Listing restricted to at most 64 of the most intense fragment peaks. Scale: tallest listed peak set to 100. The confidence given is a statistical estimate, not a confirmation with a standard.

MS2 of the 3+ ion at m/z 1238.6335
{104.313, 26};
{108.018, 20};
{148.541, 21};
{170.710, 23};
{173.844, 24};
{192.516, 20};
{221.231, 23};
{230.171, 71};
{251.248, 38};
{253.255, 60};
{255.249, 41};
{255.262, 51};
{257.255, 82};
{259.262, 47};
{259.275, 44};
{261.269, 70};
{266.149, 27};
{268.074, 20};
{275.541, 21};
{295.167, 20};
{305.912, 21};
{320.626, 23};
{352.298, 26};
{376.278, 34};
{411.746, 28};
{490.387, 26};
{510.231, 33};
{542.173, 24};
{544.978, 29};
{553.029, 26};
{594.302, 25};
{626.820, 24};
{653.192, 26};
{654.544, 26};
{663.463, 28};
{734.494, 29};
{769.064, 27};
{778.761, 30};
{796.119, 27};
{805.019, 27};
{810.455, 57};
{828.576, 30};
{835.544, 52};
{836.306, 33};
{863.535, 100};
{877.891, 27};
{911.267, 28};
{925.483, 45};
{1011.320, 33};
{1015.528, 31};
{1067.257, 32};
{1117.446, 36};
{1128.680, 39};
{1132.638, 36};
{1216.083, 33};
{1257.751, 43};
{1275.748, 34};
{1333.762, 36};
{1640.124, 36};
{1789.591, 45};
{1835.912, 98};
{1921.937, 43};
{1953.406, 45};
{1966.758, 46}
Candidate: (tmt)-FK(tmt)EPPAFGPMC(cam)DLLWSDPLEDFGTEK(tmt) [0.90]
Chemical formula: C163[13C]12H260N33[15N]3O48S2
Mass error: +0.6 ppm
Explained intensity: 27%
Bond coverage: 8 of 25
From protein: Serine/threonine-protein phosphatase (MGAL_10B038442, A0A8B6EP96)
Location: 215-240
Residues the ladder does not order: F1-K2, P4-A6, G8-D12, L13-E20, F22-E25
Fragment ions:
376.278,y1
810.455,y5
925.483,y6
734.494,b2
863.535,b3
1128.680,b6
1275.748,b7
1835.912,b12
1257.751,b7-H2O
835.544,a3
266.149,PPA internal
230.171,whole tag

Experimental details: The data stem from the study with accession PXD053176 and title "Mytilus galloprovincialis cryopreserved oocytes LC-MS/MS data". Taxonomy: Mytilus galloprovincialis. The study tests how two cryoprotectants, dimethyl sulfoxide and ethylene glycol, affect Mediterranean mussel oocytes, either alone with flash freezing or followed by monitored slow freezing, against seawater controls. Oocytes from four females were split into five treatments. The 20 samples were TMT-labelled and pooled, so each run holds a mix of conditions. The sample: material: oocytes; multiplexed conditions: seawater control, DMSO 1.5 M, ethylene glycol 1.5 M, each cryoprotectant with flash freezing or monitored slow freezing; fraction: 6. Protease used: trypsin. The data come from LTQ Orbitrap Elite.